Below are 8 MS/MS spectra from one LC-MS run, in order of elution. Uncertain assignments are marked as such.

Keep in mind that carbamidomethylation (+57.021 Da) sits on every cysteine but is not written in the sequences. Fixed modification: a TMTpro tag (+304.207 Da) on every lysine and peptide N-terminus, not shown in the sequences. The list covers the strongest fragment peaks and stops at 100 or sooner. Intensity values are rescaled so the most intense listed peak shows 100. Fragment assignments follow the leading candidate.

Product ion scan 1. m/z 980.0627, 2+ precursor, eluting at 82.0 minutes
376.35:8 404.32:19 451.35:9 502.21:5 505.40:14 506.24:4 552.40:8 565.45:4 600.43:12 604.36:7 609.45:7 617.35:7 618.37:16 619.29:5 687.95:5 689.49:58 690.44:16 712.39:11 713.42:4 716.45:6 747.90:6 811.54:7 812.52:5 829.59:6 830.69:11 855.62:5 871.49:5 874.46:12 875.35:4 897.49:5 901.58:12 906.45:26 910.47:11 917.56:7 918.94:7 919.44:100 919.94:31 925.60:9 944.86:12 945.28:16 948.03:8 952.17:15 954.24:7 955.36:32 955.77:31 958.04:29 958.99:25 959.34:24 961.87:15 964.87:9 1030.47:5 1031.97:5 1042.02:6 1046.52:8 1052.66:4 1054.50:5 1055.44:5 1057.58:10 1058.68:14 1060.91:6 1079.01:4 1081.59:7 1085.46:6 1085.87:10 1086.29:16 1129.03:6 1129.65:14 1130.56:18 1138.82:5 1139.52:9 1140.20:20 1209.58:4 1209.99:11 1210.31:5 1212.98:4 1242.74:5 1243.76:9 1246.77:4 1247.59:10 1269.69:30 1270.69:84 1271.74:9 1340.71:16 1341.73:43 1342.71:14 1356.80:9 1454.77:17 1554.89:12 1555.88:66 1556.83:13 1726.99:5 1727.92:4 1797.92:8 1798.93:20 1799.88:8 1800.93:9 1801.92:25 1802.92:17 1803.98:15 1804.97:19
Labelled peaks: 502.21: y4, 716.45: y6 +IT, 829.59: y7 +I, 1057.58: y9 +EV, 1269.69: y11 +PD, 1340.71: y12 +A, 1554.89: y14 +TL, 404.32: b1 +V, 505.40: b2 +T, 618.37: b3 +L, 689.49: b4 +A, 901.58: b6 +PD, 1030.47: b7 +E, 1129.65: b8 +V, 1242.74: b9 +I, 811.54: y7-H2O, 600.43: b3-H2O, 376.35: a1, 506.24: b2 iso1, 619.29: b3 iso1, 690.44: b4 iso1
Leading candidate: VTLAPDEVIITETPR picked at isotope +1, very likely, 90%
PTMs: only the fixed ones | Molecular formula: C81[13C]7H149N19[15N]2O28 | Species: Streptomyces formicae

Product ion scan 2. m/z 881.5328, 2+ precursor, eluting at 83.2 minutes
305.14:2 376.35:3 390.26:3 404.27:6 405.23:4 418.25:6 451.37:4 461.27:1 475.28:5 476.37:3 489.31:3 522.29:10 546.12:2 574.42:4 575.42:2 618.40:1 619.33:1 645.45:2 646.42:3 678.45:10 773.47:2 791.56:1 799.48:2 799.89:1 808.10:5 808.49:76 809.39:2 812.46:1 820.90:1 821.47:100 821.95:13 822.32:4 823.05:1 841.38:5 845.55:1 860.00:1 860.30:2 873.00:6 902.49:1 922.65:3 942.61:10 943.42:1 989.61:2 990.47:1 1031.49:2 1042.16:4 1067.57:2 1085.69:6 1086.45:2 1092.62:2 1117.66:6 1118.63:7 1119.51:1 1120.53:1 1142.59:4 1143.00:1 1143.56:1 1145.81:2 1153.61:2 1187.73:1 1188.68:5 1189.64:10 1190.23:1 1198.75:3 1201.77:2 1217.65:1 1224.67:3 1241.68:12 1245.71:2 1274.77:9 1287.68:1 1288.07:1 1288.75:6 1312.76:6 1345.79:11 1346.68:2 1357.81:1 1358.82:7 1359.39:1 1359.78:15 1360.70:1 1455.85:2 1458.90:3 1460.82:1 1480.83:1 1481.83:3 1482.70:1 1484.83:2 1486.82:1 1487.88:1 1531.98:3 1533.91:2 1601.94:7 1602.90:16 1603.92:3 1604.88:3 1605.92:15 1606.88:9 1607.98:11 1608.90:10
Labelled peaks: 451.37: y9++, 404.27: b1 +V, 475.28: b2 +A, 574.42: b3 +V, 645.45: b4 +A, 773.47: b6 +GA, 376.35: a1, 575.42: b3 iso1
Leading candidate: VAVAGASGLIGTALTR picked at isotope +1, long shot, 35%

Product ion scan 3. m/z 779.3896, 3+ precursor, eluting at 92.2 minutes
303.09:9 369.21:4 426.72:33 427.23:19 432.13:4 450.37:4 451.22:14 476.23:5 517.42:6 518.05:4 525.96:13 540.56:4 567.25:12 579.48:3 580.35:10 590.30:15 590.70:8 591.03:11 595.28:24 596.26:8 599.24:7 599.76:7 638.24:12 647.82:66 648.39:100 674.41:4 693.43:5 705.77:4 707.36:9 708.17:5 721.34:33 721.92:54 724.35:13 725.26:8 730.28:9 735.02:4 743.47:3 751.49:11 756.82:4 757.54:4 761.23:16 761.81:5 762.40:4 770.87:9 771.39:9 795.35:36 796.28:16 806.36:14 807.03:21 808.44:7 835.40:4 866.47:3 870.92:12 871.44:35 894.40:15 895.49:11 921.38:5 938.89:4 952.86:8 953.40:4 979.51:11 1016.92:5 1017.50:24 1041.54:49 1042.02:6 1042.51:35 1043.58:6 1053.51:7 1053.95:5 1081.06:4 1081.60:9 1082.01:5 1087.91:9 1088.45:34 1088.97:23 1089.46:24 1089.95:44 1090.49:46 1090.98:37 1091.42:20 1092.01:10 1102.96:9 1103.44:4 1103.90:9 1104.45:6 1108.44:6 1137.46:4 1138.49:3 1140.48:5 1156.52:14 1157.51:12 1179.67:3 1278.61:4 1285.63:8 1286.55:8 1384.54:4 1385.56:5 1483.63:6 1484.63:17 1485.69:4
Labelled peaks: 303.09: y3 +AGR, 432.13: y4 +E, 595.28: y5 +Y, 724.35: y6 +E, 795.35: y7 +A, 894.40: y8 +V, 1041.54: y9 +F, 1156.52: y10 +D, 1285.63: y11 +E, 1384.54: y12 +V, 1483.63: y13 +V, 369.21: b3++ +FRE, 426.72: b4++ +D, 525.96: b6++ +VV, 1179.67: b7 +E, 647.82: b8++ +D, 721.34: b9++ +F, 771.39: b10++ +V, 806.36: b11++ +A, 871.44: b12++ +E, 1016.92: b14++ +YE, 1081.06: b16++ +AG, 707.36: y6-NH3, 835.40: b4-NH3, 580.35: a2, 590.30: b7++ or b2-H2O, 596.26: y5 iso1, 796.28: y7 iso1, 895.49: y8 iso1, 1157.51: y10 iso1, 1286.55: y11 iso1
Leading candidate: FREDVVEDFVAEYEAGR picked at isotope +1, near certain, 99%
PTMs: only the fixed ones | Molecular formula: C98[13C]7H156N24[15N]2O34 | Species: Streptomyces formicae

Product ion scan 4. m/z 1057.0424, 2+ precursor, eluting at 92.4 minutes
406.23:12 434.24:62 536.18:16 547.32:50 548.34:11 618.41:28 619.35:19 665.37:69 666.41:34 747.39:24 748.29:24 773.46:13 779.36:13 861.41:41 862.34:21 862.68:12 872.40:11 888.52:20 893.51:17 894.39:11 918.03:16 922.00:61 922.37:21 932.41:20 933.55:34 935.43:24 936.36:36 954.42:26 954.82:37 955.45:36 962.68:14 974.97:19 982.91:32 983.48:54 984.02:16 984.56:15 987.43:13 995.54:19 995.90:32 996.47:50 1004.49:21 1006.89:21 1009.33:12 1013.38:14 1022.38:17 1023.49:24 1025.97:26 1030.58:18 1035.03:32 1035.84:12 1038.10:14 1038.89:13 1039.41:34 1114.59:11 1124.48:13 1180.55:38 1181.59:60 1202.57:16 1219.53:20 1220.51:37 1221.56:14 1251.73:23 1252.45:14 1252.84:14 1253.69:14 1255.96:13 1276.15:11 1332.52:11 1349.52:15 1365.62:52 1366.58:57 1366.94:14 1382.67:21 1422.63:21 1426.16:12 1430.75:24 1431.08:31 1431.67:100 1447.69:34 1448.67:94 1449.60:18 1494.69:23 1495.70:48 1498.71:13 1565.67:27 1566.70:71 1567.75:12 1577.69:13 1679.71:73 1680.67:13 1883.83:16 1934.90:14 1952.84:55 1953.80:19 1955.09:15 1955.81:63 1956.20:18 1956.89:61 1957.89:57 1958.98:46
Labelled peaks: 536.18: y4, 665.37: y5 +E, 893.51: y7 +LD, 1022.38: y8 +E, 1180.55: y10 +GT, 1251.73: y11 +A, 1365.62: y12 +N, 1494.69: y13 +E, 1565.67: y14 +A, 434.24: b1 +E, 547.32: b2 +I, 618.41: b3 +A, 747.39: b4 +E, 861.41: b5 +N, 932.41: b6 +A, 1219.53: b9 +GTE, 1447.69: b11 +LD, 1004.49: y8-H2O, 1202.57: b9-NH3, 1430.75: b11-NH3, 406.23: a1 or y3-NH3, 548.34: b2 iso1, 666.41: y5 iso1, 862.34: b5 iso1, 894.39: y7 iso1
Leading candidate: EIAENAGTELDELFTR picked at isotope +1, very likely, 85%; alternatively EIAEN(deam)AGTELDELFTR, long shot, 10%
A deamidated peptide is hard to tell from a heavier isotope of the unmodified one.
PTMs: only the fixed ones | Molecular formula: C85[13C]7H147N21[15N]2O33 | Species: Streptomyces formicae

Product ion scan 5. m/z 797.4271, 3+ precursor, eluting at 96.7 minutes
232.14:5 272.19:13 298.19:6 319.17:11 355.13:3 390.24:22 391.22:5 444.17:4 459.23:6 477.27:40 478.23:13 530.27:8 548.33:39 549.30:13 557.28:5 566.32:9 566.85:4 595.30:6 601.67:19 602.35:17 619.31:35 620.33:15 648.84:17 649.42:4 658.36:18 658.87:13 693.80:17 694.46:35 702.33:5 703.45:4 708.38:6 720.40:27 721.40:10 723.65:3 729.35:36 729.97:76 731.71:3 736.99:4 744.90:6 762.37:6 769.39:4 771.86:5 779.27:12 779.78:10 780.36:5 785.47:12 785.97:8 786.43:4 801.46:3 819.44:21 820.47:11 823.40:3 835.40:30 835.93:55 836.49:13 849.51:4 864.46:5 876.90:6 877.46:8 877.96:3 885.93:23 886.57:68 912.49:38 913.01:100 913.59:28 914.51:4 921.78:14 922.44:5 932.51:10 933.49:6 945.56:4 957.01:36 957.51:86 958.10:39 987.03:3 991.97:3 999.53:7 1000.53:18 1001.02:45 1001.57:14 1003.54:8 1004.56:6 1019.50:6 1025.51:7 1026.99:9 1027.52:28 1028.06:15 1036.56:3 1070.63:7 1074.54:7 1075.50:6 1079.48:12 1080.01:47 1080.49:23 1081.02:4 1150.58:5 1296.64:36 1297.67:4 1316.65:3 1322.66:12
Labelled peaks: 232.14: y2 +GR, 319.17: y3 +S, 390.24: y4 +A, 477.27: y5 +S, 548.33: y6 +A, 619.31: y7 +A, 720.40: y8 +T, 819.44: y9 +V, 932.51: y10 +L, 1003.54: y11 +A, 1074.54: y12 +A, 658.36: y15++ +GAI, 693.80: y16++ +A, 1316.65: b11, 729.97: b13++ +AA, 835.93: b15++ +LV, 886.57: b16++ +T, 957.51: b18++ +AA, 1001.02: b19++ +S, 1036.56: b20++ +A, 1080.01: b21++ +S, 459.23: y5-H2O, 530.27: y6-H2O, 702.33: y8-H2O, 801.46: y9-H2O, 877.46: b16-H2O++, 913.01: b17-H2O++, 1027.52: b20-H2O++, 602.35: y7-NH3 or b10++, 391.22: y4 iso1, 478.23: y5 iso1, 549.30: y6 iso1, 620.33: y7 iso1, 721.40: y8 iso1, 820.47: y9 iso1, 933.49: y10 iso1
Leading candidate: ESGPQ(deam)AEAGAIAALVTAASASGR, likely, 70%; alternatively ESGPQAEAGAIAALVTAASASGR picked at isotope +1, long shot, 20%
A deamidated peptide is hard to tell from a heavier isotope of the unmodified one.
Species: Streptomyces formicae

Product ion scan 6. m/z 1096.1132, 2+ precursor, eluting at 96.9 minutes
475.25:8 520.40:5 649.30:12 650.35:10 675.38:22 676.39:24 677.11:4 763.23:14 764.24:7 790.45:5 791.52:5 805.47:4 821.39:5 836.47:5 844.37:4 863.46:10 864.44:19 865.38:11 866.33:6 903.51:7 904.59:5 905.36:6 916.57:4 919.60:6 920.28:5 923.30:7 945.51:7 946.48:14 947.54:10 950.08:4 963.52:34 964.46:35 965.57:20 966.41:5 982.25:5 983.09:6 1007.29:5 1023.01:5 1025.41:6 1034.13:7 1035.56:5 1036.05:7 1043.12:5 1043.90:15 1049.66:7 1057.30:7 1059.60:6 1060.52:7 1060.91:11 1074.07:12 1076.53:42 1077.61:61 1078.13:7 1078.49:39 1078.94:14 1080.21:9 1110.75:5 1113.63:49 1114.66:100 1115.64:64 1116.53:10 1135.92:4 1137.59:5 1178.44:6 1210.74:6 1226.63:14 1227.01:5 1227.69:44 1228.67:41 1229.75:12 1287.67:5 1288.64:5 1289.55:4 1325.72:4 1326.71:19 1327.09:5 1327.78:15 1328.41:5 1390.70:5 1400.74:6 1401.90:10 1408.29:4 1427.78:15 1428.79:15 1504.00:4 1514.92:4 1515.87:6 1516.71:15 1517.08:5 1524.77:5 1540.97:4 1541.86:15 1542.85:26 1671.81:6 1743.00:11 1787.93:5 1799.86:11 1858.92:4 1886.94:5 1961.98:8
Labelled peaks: 475.25: y5, 675.38: y7 +TV, 790.45: y8 +D, 903.51: y9 +L, 1113.63: y11 +PL, 1226.63: y12 +L, 1325.72: y13 +V, 1540.97: y15 +NT, 520.40: b3 +SGA, 649.30: b4 +E, 763.23: b5 +N, 864.44: b6 +T, 963.52: b7 +V, 1076.53: b8 +L, 1514.92: b12, 945.51: b7-H2O, 946.48: b7-NH3, 1059.60: b8-NH3, 836.47: a6, 764.24: b5 iso1, 865.38: b6 iso1, 904.59: y9 iso1, 947.54: b7-NH3 iso1
Leading candidate: SGAENTVLPLLDTVAAASR picked at isotope +2, likely, 80%; alternatively SGAEN(deam)TVLPLLDTVAAASR picked at isotope +1, long shot, 20%
A deamidated peptide is hard to tell from a heavier isotope of the unmodified one.
Species: Streptomyces formicae

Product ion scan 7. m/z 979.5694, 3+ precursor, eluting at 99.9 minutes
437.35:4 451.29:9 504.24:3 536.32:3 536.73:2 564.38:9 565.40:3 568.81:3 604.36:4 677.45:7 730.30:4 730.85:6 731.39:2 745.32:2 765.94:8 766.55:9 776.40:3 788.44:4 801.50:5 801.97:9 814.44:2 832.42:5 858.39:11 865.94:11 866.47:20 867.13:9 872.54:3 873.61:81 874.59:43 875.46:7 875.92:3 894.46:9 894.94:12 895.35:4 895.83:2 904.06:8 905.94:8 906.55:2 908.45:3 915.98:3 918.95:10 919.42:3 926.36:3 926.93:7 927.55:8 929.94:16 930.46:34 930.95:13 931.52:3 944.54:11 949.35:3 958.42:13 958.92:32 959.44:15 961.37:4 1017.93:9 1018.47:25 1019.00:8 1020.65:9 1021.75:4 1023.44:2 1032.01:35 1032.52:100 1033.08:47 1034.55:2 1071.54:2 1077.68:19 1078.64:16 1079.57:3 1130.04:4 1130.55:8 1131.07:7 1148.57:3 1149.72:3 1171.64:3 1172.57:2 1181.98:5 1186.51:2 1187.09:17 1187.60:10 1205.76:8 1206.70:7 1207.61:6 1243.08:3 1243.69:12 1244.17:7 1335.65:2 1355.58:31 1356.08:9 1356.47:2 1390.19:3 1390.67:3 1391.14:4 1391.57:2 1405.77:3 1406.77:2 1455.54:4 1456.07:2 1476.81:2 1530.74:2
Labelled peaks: 451.29: y1 +K, 564.38: y2 +L, 677.45: y3 +I, 873.61: y5 +PV, 1020.65: y6 +F, 1077.68: y7 +G, 1205.76: y9 +GA, 1405.77: y11 +AE, 1476.81: y12 +A, 788.44: b4, 1071.54: b7 +PAD, 1530.74: b12, 765.94: b12++, 866.47: b14++ +AE, 894.94: b15++ +G, 930.46: b16++ +A, 958.92: b17++ +G, 1032.52: b18++ +F, 1187.09: b21++ +PVI, 1243.69: b22++ +L, 1187.60: y9-H2O, 1130.55: b20++ or y8-H2O, 565.40: y2 iso1, 874.59: y5 iso1, 1021.75: y6 iso1, 1078.64: y7 iso1, 1206.70: y9 iso1, 1406.77: y11 iso1
Leading candidate: IVRDPADVAAFAAEGAGFPVILK picked at isotope +1, near certain, 99%
PTMs: only the fixed ones | Molecular formula: C124[13C]14H221N29[15N]4O36 | Species: Streptomyces formicae

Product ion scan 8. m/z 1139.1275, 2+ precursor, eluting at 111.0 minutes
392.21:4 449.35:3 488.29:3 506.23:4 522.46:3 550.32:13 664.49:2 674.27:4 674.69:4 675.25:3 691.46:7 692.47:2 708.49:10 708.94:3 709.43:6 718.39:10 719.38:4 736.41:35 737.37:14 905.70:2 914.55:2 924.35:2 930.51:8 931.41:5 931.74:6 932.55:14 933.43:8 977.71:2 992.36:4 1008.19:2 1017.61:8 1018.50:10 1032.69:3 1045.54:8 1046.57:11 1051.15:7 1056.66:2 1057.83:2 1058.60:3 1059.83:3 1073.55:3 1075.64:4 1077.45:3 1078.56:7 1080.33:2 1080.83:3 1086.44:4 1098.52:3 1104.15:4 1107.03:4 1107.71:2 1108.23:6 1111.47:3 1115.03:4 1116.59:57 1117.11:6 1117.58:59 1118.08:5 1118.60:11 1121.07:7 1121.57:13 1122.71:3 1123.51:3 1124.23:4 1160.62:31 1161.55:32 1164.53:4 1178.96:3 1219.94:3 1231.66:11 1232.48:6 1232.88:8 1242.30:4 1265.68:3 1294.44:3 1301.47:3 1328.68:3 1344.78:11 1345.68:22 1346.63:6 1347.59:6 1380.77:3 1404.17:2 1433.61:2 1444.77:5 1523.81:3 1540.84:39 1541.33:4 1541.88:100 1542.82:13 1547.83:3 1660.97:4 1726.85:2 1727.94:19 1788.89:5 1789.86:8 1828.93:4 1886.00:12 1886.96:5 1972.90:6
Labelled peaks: 488.29: y4, 930.51: y8, 1116.59: y10 +GE, 1231.66: y11 +D, 1344.78: y12 +L, 1540.84: y14 +PV, 1726.85: y15 +W, 392.21: b1 +S, 449.35: b2 +G, 550.32: b3 +T, 736.41: b4 +W, 932.55: b6 +PV, 1045.54: b7 +L, 1160.62: b8 +D, 1433.61: b11 +GES, 1788.89: b14 +LLE, 1523.81: y14-NH3, 718.39: b4-H2O, 1328.68: b10-H2O, 522.46: a3, 708.49: a4, 1017.61: a7, 737.37: b4 iso1, 931.41: y8 iso1, 933.43: b6 iso1, 1232.48: y11 iso1
Leading candidate: SGTWPVLDGESLLETVLR picked at isotope +1, near certain, 99%
PTMs: only the fixed ones | Molecular formula: C96[13C]7H167N23[15N]2O32 | Species: Streptomyces formicae

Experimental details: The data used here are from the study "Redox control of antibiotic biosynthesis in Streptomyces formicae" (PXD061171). The sample was taken from Streptomyces formicae. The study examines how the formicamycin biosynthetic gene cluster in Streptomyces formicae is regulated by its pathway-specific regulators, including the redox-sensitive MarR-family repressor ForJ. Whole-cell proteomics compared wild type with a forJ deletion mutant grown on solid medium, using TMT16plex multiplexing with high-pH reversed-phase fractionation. Sample details: material: whole-cell biomass; medium: SFM agar; time: 5 days growth. Proteolytic enzyme: trypsin. Instrument: Orbitrap Eclipse (fragmentation by CID). Fragment masses are of low resolution, good to about 0.5 m/z.